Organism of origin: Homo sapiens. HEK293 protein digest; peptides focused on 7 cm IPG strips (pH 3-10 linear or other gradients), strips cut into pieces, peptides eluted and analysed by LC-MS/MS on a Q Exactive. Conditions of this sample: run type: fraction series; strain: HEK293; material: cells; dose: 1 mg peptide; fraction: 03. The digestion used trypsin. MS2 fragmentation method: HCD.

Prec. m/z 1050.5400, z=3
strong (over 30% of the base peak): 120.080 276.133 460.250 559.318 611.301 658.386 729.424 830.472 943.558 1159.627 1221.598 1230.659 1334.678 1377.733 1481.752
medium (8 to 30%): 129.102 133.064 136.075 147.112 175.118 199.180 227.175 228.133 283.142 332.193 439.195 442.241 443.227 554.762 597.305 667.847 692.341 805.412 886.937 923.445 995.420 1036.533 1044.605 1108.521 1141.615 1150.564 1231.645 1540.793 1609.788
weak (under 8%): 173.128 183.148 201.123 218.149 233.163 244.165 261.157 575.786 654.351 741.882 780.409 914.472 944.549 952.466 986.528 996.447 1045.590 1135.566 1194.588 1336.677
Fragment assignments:
  120.080 imm(F)
  129.102 y1-H2O
  136.075 imm(Y)
  147.112 y1
  199.180 a2
  201.123 y2-NH3
  218.149 y2
  227.175 b2
  228.133 VQ internal
  233.163 LF-CO internal
  261.157 LF internal
  276.133 FQ internal
  332.193 y3
  439.195 FQY internal
  442.241 y4-H2O
  443.227 y4-NH3
  460.250 y4
  559.318 y5
  575.786 b10++
  611.301 b11++
  658.386 y6
  667.847 b12++
  729.424 y7
  780.409 b7
  805.412 b14++
  830.472 y8
  886.937 b15++
  943.558 y9
  1036.533 b9
  1044.605 y10
  1141.615 y11-H2O
  1150.564 b10
  1159.627 y11
  1221.598 b11
  1230.659 y12
  1334.678 b12
  1336.677 b24-H2O++
  1377.733 y13
  1481.752 b13
  1540.793 y14
Proposed peptide: ILGMEVHQQNALFQYFADTLTAVVQNAK
How sure: near certain
Modified residues: none; Calculated mass: 3148.6016 Da; Precursor mass error: -1.1 ppm; Taxon: Homo sapiens; Measured neutral mass: 3148.598 Da; Order not shown by the fragments: G3-H7